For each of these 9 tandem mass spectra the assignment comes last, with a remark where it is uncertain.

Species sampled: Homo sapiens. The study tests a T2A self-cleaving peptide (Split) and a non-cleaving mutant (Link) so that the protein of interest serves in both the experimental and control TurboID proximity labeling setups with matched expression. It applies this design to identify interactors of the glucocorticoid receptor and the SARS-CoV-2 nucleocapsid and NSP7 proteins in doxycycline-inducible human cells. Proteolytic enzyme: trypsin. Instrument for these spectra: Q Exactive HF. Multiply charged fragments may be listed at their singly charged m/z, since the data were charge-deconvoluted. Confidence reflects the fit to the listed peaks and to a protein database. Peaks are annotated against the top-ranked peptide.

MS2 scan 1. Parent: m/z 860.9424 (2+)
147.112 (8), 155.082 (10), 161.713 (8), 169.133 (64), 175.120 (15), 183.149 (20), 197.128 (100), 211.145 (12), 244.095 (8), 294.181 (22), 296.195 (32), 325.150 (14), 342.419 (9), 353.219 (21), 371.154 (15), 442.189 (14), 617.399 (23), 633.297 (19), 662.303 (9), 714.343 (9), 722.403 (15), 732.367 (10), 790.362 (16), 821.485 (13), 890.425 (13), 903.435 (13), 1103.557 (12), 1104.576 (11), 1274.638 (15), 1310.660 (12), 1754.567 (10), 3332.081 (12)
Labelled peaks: none
What it could be: no confident match

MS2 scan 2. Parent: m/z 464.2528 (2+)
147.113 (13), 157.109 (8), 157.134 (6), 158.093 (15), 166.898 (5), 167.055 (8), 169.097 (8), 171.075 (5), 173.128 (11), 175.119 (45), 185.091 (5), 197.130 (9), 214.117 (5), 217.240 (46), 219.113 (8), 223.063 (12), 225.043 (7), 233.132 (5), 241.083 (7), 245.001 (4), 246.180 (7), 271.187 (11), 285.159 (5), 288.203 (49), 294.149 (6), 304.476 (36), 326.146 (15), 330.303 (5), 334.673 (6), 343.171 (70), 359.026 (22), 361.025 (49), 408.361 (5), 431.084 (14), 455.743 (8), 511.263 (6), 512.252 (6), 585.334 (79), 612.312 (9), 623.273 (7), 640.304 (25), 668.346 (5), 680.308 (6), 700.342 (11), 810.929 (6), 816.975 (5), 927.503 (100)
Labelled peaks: y1 +R = 175.119; y2 +L = 288.203; y5 +PAE = 585.334; b3 +RAD = 343.171; b5 +PA = 511.263; b6 +E = 640.304; y1-H2O = 157.109; y1-NH3 = 158.093; b3-NH3 = 326.146; b6-NH3 = 623.273; a6 = 612.312; precursor-NH3 2+ = 455.743; precursor = 927.503
What it could be: {"RADPAELR": 0.65}

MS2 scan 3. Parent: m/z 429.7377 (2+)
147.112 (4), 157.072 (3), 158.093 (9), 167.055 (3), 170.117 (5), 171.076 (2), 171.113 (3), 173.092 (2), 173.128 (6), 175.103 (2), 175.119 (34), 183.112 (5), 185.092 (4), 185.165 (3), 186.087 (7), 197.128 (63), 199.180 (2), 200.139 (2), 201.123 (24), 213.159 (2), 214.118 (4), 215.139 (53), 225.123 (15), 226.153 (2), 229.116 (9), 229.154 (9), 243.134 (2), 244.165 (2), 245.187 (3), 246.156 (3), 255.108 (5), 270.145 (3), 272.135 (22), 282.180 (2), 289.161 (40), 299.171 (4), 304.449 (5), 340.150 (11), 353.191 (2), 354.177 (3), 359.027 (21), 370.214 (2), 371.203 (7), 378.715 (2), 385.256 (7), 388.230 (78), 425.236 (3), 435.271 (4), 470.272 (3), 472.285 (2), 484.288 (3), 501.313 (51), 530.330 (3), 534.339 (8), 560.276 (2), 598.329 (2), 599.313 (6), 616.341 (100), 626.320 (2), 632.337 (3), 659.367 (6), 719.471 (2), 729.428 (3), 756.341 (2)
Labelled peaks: y1 +R = 175.119; y2 +N = 289.161; y3 +V = 388.230; y4 +L = 501.313; y5 +D = 616.341; y6 +I = 729.428; b2 +EI = 243.134; y1-NH3 = 158.093; y2-NH3 = 272.135; y3-NH3 = 371.203; y4-NH3 = 484.288; y5-H2O = 598.329; y5-NH3 = 599.313; b2-H2O = 225.123; b3-H2O = 340.150; a2 = 215.139; int LV-CO = 185.165; int ID-CO = 201.123; int LV = 213.159; int VN = 214.118; int ID = 229.116
What it could be: {"EIDLVNR": 0.95}
Share of listed intensity explained: 68%
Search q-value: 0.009
Order not shown by the fragments: none

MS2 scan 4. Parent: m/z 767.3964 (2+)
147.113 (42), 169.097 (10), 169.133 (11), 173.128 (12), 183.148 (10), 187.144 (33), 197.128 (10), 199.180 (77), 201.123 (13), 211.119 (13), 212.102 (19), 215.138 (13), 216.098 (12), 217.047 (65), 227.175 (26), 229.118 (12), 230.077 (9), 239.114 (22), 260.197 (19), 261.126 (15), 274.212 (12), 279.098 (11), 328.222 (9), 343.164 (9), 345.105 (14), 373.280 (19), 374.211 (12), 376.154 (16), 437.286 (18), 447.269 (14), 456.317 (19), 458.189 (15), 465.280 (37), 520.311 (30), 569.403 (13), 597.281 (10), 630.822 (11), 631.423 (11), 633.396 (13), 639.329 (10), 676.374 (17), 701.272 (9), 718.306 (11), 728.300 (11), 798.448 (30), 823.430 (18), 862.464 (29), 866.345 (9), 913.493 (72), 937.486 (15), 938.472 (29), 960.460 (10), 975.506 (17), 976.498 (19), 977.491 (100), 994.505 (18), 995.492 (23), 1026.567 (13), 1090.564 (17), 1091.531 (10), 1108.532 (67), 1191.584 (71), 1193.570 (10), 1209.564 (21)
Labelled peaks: none
What it could be: none found

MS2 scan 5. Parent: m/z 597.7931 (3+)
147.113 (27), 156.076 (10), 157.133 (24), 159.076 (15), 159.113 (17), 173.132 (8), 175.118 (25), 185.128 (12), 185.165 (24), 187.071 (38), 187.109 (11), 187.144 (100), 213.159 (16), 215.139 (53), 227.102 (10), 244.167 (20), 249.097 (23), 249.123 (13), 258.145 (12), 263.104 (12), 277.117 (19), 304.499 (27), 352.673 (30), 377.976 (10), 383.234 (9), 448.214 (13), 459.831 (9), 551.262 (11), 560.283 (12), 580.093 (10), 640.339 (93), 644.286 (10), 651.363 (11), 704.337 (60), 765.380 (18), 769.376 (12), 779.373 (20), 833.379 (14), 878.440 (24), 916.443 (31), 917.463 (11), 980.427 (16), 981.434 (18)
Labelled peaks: none
What it could be: none found

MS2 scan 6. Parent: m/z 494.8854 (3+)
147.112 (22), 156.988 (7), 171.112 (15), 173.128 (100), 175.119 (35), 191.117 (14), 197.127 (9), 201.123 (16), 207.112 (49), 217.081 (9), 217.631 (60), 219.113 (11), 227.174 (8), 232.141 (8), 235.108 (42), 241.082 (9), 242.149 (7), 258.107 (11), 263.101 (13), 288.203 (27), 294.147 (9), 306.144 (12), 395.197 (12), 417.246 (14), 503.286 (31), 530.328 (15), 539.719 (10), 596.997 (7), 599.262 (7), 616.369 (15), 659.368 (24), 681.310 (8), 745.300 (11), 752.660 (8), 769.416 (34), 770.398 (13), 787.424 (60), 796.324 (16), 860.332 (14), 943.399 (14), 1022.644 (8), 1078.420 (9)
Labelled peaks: none
What it could be: no peptide assigned

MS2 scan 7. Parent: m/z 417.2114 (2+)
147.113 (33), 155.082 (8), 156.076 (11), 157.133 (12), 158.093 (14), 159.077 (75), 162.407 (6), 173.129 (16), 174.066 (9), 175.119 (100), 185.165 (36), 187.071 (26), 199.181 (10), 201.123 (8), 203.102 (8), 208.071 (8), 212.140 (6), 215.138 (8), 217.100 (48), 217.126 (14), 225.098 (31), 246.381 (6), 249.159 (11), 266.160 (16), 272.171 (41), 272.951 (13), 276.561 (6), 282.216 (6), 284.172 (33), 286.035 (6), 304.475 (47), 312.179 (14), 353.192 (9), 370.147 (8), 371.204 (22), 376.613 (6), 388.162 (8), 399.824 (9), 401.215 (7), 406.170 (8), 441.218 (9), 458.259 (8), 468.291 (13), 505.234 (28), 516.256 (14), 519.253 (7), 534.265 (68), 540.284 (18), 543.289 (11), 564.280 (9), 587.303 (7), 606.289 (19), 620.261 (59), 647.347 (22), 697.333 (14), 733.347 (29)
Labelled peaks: y1 +K = 147.113; y2 +H = 284.172; y3 +S = 371.204; y4 +Y = 534.265; y5 +I = 647.347; b2 +DA = 187.071; y2-H2O = 266.160; y3-H2O = 353.192; y4-H2O = 516.256; a2 = 159.077; int YSH = 388.162
What it could be: {"DAIYSHK": 0.85}
Share of listed intensity explained: 30%
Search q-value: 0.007
Order not shown by the fragments: D1-A2

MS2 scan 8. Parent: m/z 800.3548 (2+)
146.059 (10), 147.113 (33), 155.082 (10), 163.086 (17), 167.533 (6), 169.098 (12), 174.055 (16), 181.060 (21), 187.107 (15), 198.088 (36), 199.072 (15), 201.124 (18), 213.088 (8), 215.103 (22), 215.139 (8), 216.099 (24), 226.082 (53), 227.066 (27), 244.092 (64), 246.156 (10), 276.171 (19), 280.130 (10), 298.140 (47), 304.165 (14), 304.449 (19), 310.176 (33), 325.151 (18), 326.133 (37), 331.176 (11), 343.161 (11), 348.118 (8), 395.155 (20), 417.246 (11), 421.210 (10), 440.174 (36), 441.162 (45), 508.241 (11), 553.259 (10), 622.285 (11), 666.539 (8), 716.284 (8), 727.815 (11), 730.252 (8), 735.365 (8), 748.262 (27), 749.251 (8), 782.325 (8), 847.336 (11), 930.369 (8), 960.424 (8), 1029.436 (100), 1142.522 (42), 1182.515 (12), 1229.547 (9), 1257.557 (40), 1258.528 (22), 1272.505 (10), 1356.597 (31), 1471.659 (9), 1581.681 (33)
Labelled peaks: none
What it could be: no peptide assigned

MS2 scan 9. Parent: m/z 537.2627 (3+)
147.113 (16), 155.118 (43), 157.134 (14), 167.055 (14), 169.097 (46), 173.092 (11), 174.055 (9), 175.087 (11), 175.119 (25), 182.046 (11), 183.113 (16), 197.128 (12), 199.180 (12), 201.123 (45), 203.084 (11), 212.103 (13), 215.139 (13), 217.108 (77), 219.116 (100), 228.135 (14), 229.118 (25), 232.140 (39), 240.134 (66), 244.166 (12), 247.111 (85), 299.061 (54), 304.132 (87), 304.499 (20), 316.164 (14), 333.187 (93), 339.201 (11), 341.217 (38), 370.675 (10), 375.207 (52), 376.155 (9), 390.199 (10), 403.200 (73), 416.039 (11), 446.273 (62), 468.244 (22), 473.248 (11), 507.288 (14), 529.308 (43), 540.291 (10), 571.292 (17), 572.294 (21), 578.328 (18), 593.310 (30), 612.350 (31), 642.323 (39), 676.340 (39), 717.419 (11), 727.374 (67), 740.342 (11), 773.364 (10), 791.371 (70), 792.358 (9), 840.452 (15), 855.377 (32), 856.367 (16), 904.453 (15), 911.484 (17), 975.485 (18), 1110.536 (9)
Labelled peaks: none
What it could be: unknown